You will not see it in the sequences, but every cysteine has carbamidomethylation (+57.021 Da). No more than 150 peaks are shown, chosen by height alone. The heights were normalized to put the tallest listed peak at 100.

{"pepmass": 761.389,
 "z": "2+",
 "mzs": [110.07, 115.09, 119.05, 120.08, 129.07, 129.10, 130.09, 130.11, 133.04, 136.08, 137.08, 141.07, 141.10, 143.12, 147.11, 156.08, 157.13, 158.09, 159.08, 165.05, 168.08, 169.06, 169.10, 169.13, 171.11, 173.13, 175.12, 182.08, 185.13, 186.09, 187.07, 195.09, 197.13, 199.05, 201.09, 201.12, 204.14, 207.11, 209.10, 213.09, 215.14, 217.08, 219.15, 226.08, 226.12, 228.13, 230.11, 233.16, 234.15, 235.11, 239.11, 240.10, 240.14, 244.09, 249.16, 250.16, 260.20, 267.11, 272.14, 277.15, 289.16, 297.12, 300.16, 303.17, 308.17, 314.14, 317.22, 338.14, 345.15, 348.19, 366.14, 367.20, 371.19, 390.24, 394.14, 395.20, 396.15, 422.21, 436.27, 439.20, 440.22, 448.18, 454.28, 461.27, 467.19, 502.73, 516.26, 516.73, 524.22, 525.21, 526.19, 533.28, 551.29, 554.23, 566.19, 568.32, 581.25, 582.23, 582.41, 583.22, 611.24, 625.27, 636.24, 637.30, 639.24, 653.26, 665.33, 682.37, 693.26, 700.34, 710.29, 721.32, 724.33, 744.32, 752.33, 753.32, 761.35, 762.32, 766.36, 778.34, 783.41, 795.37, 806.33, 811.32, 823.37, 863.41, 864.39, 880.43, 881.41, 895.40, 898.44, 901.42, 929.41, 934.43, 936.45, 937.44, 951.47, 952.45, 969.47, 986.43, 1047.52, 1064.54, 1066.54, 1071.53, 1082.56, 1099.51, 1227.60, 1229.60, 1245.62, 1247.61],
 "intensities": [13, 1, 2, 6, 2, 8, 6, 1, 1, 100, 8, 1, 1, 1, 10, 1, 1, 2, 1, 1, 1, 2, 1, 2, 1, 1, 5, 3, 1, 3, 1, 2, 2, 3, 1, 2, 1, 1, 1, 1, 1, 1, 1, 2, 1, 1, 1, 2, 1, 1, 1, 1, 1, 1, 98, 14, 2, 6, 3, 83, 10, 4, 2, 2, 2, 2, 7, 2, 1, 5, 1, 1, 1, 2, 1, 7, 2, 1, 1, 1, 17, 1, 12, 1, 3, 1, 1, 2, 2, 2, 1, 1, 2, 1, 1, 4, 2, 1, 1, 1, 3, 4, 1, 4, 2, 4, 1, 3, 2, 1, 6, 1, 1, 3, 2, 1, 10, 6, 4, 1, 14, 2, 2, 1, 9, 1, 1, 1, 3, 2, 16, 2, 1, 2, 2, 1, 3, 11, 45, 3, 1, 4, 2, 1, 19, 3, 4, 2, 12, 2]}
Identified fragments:
110.07	immonium H
129.10	y1-H2O
130.09	y1-NH3
130.11	y1-H2O isotope
136.08	immonium Y
137.08	immonium Y isotope
143.12	GI-CO internal
147.11	y1
157.13	IA-CO internal
159.08	AD-CO internal
171.11	GI internal
185.13	IA internal
187.07	AD internal
195.09	HG internal
217.08	DT internal
249.16	a2
250.16	a2 isotope
260.20	y2
277.15	b2
300.16	IAD internal
308.17	HGI internal
317.22	y3
348.19	YIA internal
390.24	LYI internal
422.21	b3-H2O
436.27	y4-H2O
440.22	b3
454.28	y4
461.27	LYIA internal
551.29	y5-NH3
568.32	y5
665.33	y6-NH3
682.37	y6
783.41	y7
880.43	y8-H2O
881.41	y8-NH3
898.44	y8
936.45	b8-H2O
937.44	b8-NH3
951.47	y9-H2O
952.45	y9-NH3
969.47	y9
1064.54	y10-H2O
1082.56	y10
1227.60	y11-H2O
1245.62	y11
Hits:
1) YLYIADTNNHGIK (firm, 99%)
Mods: none; Elemental formula: C69H104N18O21; Calculated monoisotopic mass: 1520.7623 Da; Bonds covered: 11 of 12; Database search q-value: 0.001; Precursor neutral mass: 1520.763 Da; Order not fixed by the main ion series: Y1-L2

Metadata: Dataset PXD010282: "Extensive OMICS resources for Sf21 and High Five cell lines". Species listed for the study: Spodoptera frugiperda and Trichoplusia ni. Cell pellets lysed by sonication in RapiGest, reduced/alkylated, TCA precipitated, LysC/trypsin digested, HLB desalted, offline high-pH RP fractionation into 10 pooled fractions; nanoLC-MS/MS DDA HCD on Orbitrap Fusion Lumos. Sample details: strain: Sf21; material: cells; extract: tryptic peptides, high pH reversed-phase prefractionated; method: MaxQuant Andromeda peak list, HCD FTMS. Proteins were digested with trypsin. Where isotope peaks gave a fragment's charge, it was converted to its singly charged m/z.